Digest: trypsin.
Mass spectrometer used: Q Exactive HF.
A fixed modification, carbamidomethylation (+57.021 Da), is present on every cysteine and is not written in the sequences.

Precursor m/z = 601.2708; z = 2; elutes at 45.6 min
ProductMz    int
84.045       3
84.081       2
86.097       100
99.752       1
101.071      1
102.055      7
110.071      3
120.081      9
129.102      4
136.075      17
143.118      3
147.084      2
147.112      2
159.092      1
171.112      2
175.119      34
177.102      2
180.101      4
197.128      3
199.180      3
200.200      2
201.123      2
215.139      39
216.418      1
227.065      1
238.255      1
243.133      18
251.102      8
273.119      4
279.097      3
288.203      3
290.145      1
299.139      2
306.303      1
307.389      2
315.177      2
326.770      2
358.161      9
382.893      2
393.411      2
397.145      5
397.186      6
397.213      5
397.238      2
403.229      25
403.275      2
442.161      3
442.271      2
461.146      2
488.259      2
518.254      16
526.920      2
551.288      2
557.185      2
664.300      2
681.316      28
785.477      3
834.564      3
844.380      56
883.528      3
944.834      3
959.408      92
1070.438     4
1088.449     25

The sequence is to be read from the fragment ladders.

A precursor at m/z 601.2708 with charge 2+ means a neutral mass of 1200.527 Da.

y ions, from the C-terminus, starting at water plus a proton (19.018):
y1 175.119: +156.101 = R
y2 290.145: +115.026 = D
y3 403.229: +113.084 = L/I
y4 518.254: +115.025 = D
y5 681.316: +163.062 = Y
y6 844.380: +163.064 = Y
y7 959.408: +115.028 = D
y8 1088.449: +129.041 = E
Taking the last y ion from MH+ leaves 113.09 = L/I

The b series is read from the N-terminus and starts from a proton (1.007):
b2 243.133: +242.126 = maybe E + L/I, or K + N; order not shown
b3 358.161: +115.028 = D

The peptide LEDYYDIDR is the match, with a theoretical mass of 1200.530 Da. The masses do not tell L from I, so that choice is not read from the ladders.

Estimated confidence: very strong, 99%
Peak labels:
| m/z | ion |
|---|---|
| 84.045 | imm(E-H2O) |
| 86.097 | imm(L/I) |
| 102.055 | imm(E) |
| 136.075 | imm(Y) |
| 175.119 | y1 |
| 215.139 | a2 |
| 243.133 | b2 |
| 251.102 | internal DY-CO |
| 273.119 | y2-NH3 |
| 279.097 | internal DY |
| 290.145 | y2 |
| 358.161 | b3 |
| 403.229 | y3 |
| 442.161 | internal DYY |
| 518.254 | y4 |
| 557.185 | internal DYYD |
| 681.316 | y5 |
| 844.380 | y6 |
| 959.408 | y7 |
| 1070.438 | y8-H2O |
| 1088.449 | y8 |